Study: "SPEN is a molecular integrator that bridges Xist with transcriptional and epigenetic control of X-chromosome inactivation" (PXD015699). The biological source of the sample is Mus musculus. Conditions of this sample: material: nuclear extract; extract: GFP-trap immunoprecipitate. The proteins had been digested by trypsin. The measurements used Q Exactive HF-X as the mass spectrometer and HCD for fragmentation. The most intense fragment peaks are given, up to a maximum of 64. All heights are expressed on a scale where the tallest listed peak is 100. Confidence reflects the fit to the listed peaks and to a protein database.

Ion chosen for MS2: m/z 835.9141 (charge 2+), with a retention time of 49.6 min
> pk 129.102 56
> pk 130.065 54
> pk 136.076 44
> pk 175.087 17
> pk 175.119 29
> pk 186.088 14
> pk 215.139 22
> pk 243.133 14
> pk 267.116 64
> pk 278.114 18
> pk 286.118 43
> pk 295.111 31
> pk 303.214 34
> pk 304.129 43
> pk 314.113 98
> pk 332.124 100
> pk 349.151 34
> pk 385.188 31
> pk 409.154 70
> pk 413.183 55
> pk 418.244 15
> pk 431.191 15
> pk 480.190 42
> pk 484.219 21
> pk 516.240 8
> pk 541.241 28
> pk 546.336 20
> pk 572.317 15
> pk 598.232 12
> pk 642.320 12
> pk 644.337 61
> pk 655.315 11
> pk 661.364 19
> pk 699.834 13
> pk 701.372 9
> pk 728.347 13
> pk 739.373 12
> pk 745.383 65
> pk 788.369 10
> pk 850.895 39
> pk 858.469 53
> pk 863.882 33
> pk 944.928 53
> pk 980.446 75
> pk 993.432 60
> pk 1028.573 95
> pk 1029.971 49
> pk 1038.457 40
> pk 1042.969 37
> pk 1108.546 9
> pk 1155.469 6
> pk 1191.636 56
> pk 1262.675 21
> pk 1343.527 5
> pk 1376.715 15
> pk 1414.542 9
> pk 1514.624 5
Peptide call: MYNAYGLITPEDRK
Assignment confidence: 0.99
Next best: none in contention
Mods: none
Chemical formula: C74H115N19O23S
Precursor mass error: +0.2 ppm
Share of listed intensity explained: 39%
Backbone bonds with an ion: 9 of 13
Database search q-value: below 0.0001
From protein: Lysine-specific demethylase 3A (Kdm3a, Q6PCM1)
Position in protein: 1102-1115
Taxon: Mus musculus
Neutral mass: 1669.814 Da
Peaks accounted for:
  303.21 y2
  418.24 y3
  644.34 y5
  745.38 y6
  858.47 y7
  1028.57 y9
  1191.64 y10
  1262.68 y11
  1376.72 y12
  295.11 b2
  409.15 b3
  480.19 b4
  129.10 y1-18
  267.12 a2
  349.15 int. YNA
  136.08 Y immonium